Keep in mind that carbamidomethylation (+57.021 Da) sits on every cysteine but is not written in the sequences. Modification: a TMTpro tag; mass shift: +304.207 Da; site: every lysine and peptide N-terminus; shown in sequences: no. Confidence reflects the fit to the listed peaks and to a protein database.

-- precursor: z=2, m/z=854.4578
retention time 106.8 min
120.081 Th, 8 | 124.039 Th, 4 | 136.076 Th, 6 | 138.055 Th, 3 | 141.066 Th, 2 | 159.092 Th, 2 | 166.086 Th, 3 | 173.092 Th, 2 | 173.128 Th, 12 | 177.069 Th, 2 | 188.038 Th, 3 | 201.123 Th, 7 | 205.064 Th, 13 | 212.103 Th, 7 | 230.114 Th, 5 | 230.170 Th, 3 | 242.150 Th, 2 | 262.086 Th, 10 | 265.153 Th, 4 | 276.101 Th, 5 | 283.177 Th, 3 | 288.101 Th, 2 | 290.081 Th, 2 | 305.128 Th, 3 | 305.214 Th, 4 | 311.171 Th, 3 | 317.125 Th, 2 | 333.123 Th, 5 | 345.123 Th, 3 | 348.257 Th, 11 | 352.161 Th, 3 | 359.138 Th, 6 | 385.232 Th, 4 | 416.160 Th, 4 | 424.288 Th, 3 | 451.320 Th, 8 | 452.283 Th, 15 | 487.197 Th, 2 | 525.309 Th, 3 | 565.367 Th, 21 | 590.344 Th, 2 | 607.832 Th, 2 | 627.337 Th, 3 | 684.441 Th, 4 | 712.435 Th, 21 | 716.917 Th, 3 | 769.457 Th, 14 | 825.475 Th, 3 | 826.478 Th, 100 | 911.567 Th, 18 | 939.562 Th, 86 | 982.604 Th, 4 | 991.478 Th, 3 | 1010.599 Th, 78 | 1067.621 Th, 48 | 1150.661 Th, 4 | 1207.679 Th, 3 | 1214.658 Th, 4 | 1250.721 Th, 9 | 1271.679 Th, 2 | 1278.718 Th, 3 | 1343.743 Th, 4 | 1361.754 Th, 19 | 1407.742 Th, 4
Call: FLFGGLAGM[Oxidation]GATVF (near certain, 99%)
Molecular formula: C75[13C]7H123N15[15N]2O20S
Calculated monoisotopic mass: 1706.9027 Da
Error: -0.9 ppm
Intensity explained: 79%
Cleavages seen: 12 of 13
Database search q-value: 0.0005
From protein: Mitochondrial 2-oxoglutarate/malate carrier protein (Slc25a11, P97700)
Residues: 25-38
Species: Rattus norvegicus
Precursor neutral mass: 1706.901 Da
Order not shown by the fragments: A11-T12
Fragment matches:
- 166.086: y1
- 265.153: y2
- 452.283: b1
- 565.367: b2
- 712.435: b3
- 769.457: b4
- 826.478: b5
- 939.562: b6
- 1010.599: b7
- 1067.621: b8
- 1214.658: b9
- 1271.679: b10
- 1150.661: b9-64
- 1207.679: b10-64
- 1278.718: b11-64
- 424.288: a1
- 684.441: a3
- 911.567: a6
- 982.604: a7
- 173.092: int(AT)
- 173.128: int(TV-28)
- 177.069: int(GM[Oxidation]-28)
- 201.123: int(TV)
- 205.064: int(GM[Oxidation])
- 212.103: int(GAT-18)
- 230.114: int(GAT)
- 242.150: int(GLA)
- 262.086: int(GM[Oxidation]G)
- 276.101: int(AGM[Oxidation])
- 333.123: int(AGM[Oxidation]G)
- 120.081: immonium F
- 305.214: intact tag

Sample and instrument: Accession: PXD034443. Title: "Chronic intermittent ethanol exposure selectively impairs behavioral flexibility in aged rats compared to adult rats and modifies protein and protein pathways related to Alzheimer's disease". The specimen is from Rattus norvegicus. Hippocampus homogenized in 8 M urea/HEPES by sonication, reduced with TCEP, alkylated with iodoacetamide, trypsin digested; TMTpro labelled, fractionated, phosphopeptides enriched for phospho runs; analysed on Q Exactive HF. Conditions of this sample: material: hippocampus; time: aged (70 weeks old at start); tmt mix: ethanol gavage and water gavage rats; fraction: 1. Protein cleavage by trypsin. Instrument = Q Exactive HF.